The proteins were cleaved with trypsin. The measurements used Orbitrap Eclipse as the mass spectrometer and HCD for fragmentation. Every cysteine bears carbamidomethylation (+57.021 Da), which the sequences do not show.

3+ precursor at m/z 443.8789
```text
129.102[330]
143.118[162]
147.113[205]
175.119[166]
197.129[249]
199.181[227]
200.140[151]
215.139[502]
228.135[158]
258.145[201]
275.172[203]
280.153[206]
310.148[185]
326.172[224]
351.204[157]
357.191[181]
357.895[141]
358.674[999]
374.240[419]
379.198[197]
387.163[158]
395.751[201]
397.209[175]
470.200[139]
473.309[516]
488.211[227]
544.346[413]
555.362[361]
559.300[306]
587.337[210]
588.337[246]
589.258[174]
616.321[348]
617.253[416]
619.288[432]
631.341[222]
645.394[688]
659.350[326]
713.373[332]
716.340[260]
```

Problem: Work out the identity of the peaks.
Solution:
mz,ion
175.119,y1 +R
559.300,y4 +PWT
280.153,y4++
616.321,y5 +G
713.373,y6 +P
357.191,y6++
387.163,b3 +RDD
488.211,b4 +T
617.253,b5 +E
470.200,b4-H2O
589.258,a5

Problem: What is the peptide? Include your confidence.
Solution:
1. RDDTEPGPWTR - 99%
Further peaks fit a co-eluting peptide: ELTAVVQK, 2+, precursor 444.26. Ions: y1 147.113, y2 275.172, y3 374.240, y4 473.309, y5 544.346, y6 645.394